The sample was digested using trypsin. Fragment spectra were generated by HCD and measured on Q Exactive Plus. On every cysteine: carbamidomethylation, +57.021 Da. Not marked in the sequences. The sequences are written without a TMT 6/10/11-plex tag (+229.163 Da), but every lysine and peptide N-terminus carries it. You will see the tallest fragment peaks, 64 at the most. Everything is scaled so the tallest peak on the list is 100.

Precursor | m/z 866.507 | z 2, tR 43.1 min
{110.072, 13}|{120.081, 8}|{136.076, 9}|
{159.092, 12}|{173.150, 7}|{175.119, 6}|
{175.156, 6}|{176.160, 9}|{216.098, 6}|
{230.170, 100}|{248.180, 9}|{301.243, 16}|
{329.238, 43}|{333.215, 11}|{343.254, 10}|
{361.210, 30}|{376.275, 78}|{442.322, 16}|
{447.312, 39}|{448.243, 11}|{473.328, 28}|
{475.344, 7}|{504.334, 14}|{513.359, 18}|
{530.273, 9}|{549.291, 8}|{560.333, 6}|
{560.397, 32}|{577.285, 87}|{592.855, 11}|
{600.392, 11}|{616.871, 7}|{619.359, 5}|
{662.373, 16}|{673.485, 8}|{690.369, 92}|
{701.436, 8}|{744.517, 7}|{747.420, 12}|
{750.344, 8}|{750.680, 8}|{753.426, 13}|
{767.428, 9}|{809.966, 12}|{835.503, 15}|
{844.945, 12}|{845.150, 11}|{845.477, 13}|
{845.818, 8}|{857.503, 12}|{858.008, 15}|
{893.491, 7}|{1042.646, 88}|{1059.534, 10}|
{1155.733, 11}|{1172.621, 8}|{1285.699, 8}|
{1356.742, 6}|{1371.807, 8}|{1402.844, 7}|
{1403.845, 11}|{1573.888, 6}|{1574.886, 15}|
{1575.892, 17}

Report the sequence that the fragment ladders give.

The uncharged mass of the precursor at m/z 866.507 (2+) is 1730.999 Da.

Stepping through the y ions from the C-terminus, beginning from water plus a proton (19.018):
y1 376.275: +357.257 = K(+229.16)
y2 447.312: +71.037 = A
y3 560.397: +113.085 = L/I
y4 673.485: +113.088 = L/I
y5 744.517: +71.032 = A
y? 1042.646: +298.129 = an unresolved gap
y? 1155.733: +113.087 = L/I
y? 1371.807: +216.074 = possibly D + T, or E + S
Last y -> MH+ (whole peptide): 360.20 = M with the terminal +229.16

The b-ion series, read from the N-terminus, with a start of 1.007 (one proton):
b1 361.210: +360.203 = M with the terminal +229.16
b2 448.243: +87.033 = S
b3 577.285: +129.042 = E
b4 690.369: +113.084 = L/I
b? 1059.534: +369.165 = an unresolved gap
b? 1172.621: +113.087 = L/I
b? 1285.699: +113.078 = L/I
b? 1356.742: +71.043 = A
Between the last b ion and the whole peptide (MH+ - H2O): 357.25 = K(+229.16)

Together the steps give MSEL[298.129 Da]ALLAK, with each open stretch written as its mass. Each L may be isoleucine.

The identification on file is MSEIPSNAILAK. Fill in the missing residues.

PSN accounts for the 298.129 gap (calc. 298.128).
Peptide mass: 1731.001 Da (calculated).

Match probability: 99%
Peaks accounted for: 230.170 cleaved tag, 690.369 b4, 1042.646 y8, 577.285 b3, 376.275 y1, 447.312 y2, 560.397 y3, 361.210 b1, 662.373 a4, 858.008 parent-H2O^2+ iso1, 857.503 parent-H2O^2+, 448.243 b2, 1155.733 y9, 333.215 a1, 1059.534 b8, 1371.807 y11, 673.485 y4, 1285.699 b10, 1172.621 b9, 549.291 a3, 744.517 y5, 1356.742 b11